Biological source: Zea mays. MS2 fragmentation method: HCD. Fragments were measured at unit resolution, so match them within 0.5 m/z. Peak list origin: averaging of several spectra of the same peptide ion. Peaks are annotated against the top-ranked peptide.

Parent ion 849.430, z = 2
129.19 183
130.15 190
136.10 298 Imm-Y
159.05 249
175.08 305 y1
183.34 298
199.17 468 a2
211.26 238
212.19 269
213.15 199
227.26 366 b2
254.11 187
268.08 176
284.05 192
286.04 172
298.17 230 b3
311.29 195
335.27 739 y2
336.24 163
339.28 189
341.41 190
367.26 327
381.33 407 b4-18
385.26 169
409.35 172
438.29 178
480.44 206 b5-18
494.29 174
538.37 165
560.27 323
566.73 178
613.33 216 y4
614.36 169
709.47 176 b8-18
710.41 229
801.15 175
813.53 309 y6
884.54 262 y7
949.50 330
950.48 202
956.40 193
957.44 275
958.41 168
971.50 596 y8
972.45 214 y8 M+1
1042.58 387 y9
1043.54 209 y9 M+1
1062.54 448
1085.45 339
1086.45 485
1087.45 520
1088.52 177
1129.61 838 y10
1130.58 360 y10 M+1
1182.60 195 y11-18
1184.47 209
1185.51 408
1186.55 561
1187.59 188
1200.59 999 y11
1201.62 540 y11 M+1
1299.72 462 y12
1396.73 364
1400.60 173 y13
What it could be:
* LLATVASASATVYDC(cam)R (0.99)
Mods: carbamidomethylation on C15
Elemental formula: C72H120N20O25S
Order not fixed by the main ion series: T11-V12, Y13-D14